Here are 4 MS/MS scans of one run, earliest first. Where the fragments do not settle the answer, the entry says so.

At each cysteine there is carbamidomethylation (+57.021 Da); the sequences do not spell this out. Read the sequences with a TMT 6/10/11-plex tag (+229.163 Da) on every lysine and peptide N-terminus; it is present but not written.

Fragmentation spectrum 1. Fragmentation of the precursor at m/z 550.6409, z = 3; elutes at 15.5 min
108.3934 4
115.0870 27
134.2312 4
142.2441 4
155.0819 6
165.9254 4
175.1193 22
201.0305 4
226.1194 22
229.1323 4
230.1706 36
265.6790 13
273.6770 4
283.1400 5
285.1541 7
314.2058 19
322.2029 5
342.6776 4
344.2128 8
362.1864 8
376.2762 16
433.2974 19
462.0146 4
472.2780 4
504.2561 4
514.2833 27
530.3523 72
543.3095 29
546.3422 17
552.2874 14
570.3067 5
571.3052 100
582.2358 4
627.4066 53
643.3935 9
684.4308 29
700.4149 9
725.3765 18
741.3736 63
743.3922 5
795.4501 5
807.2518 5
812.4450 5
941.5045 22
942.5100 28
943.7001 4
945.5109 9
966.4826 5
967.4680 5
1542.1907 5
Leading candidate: GGP(+15.99)GGP(+15.99)GPQGPPGK (confidence 75%)
Peak annotations: 376.2762 = y1 +K, 433.2974 = y2 +G, 530.3523 = y3 +P, 265.6790 = y3++, 627.4066 = y4 +P, 314.2058 = y4++, 684.4308 = y5 +G, 344.2128 = b2 +GG, 514.2833 = b4 +P(+15.99)G, 571.3052 = b5 +G, 741.3736 = b7 +P(+15.99)G, 966.4826 = b9 +PQ, 795.4501 = y6-NH3, 543.3095 = a5, 155.0819 = internal GP, 226.1194 = internal PQ, 283.1400 = internal GPQ, 230.1706 = whole tag

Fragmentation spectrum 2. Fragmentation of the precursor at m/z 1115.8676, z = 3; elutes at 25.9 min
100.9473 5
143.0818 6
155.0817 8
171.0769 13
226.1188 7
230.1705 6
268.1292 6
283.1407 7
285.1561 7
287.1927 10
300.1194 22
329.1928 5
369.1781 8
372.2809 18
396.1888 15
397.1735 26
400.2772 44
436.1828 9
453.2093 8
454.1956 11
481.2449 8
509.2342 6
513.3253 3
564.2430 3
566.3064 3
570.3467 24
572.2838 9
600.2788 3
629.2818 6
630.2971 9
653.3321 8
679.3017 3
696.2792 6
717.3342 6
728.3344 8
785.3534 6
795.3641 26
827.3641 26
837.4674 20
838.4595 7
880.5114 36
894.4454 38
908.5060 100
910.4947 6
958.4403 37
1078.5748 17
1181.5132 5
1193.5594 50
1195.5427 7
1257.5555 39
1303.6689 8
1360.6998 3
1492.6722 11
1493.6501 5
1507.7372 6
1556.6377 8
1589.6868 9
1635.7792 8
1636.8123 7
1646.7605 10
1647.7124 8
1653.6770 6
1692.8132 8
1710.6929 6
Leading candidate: GLP(+15.99)GPP(+15.99)GAP(+15.99)GPQGFQGPP(+15.99)GEP(+15.99)GEP(+15.99)GASGPM(+15.99)GPR (confidence 60%); alternatively GLP(+15.99)GPP(+15.99)GAP(+15.99)GPQGFQGPP(+15.99)GEP(+15.99)GEP(+15.99)GASGP(+15.99)MGPR (confidence 5%)
Too few site-determining ions to place the modification firmly.
Peak annotations for the leading candidate: 329.1928 = y3 +GPR, 630.2971 = y6 +GPM(+15.99), 717.3342 = y7 +S, 958.4403 = y10 +P(+15.99)GA, 1257.5555 = y13 +P(+15.99)GE, 629.2818 = y13++, 827.3641 = y17++, 287.1927 = b1 +G, 400.2772 = b2 +L, 513.3253 = b3 +P(+15.99), 570.3467 = b4 +G, 837.4674 = b7 +PP(+15.99)G, 908.5060 = b8 +A, 1078.5748 = b10 +P(+15.99)G, 1360.6998 = b13 +PQG, 566.3064 = y6-CH4SO, 894.4454 = y10-CH4SO, 564.2430 = y12-NH3++, 1193.5594 = y13-CH4SO, 1492.6722 = y16-CH4SO, 795.3641 = y17-CH4SO++, 372.2809 = a2, 880.5114 = a8, 143.0818 = internal P(+15.99)G-CO, 155.0817 = internal GP, 171.0769 = internal P(+15.99)G, 226.1188 = internal PQ, 268.1292 = internal P(+15.99)GP, 283.1407 = internal GPQ, 300.1194 = internal P(+15.99)GE, 396.1888 = internal P(+15.99)GPQ, 397.1735 = internal PP(+15.99)GE, 453.2093 = internal P(+15.99)GPQG, 509.2342 = internal P(+15.99)GPP(+15.99)GA, 600.2788 = internal P(+15.99)GPQGF, 230.1705 = whole tag

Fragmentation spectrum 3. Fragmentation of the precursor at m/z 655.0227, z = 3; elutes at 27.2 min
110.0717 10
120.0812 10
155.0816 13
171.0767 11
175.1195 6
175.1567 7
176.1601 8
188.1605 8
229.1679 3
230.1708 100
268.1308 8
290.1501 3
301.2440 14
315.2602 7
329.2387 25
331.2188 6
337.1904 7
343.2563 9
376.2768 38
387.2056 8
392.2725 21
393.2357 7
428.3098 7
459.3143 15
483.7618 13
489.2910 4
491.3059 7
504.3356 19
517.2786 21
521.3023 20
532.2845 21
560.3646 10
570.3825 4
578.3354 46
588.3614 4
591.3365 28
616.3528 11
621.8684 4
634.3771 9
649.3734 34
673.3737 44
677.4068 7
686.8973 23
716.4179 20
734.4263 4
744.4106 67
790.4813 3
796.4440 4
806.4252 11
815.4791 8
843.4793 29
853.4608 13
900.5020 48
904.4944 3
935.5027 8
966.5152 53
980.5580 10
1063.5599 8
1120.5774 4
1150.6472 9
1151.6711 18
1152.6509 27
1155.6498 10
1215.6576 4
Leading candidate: unidentified

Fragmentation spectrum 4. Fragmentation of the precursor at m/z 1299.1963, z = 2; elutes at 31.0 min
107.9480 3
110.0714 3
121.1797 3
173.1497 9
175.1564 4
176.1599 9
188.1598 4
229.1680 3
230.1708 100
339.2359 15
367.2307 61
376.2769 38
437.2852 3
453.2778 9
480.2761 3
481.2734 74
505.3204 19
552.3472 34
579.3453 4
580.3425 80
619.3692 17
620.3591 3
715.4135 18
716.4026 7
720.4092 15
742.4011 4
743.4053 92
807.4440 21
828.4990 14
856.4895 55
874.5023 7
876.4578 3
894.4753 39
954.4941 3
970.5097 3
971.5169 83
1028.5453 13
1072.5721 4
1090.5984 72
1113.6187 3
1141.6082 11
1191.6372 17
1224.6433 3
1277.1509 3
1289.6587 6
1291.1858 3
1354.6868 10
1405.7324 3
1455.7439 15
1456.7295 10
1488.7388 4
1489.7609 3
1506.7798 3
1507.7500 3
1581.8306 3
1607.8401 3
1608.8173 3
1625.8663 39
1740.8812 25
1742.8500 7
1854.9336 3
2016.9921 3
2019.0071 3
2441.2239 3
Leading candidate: HNVYIN(+0.98)GITYTPVSSTNEK via the M+1 peak (confidence 90%)
Mods: deamidation on N6
Peak annotations: 376.2769 = y1 +K, 505.3204 = y2 +E, 619.3692 = y3 +N, 720.4092 = y4 +T, 807.4440 = y5 +S, 894.4753 = y6 +S, 1090.5984 = y8 +PV, 1191.6372 = y9 +T, 1455.7439 = y11 +TY, 1625.8663 = y13 +GI, 1740.8812 = y14 +N(+0.98), 367.2307 = b1 +H, 481.2734 = b2 +N, 580.3425 = b3 +V, 743.4053 = b4 +Y, 856.4895 = b5 +I, 971.5169 = b6 +N(+0.98), 1028.5453 = b7 +G, 1405.7324 = b10 +ITY, 1506.7798 = b11 +T, 876.4578 = y6-H2O, 1607.8401 = y13-H2O, 1608.8173 = y13-NH3, 954.4941 = b6-NH3, 1489.7609 = b11-NH3, 339.2359 = a1, 453.2778 = a2, 552.3472 = a3, 715.4135 = a4, 828.4990 = a5, 110.0714 = imm. H, 230.1708 = whole tag

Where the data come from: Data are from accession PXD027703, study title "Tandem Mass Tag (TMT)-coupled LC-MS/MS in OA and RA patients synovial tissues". Sample source (organism): Homo sapiens. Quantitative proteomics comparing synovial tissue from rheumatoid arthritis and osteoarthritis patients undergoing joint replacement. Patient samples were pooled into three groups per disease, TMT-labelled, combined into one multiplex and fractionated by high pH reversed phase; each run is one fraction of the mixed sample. Conditions of this sample: run type: fraction series; material: synovial tissue; mixed groups: rheumatoid arthritis pools and osteoarthritis pools; extract: high pH reversed-phase peptide fraction. The sample was digested using trypsin. How were the spectra acquired? On Q Exactive, using HCD.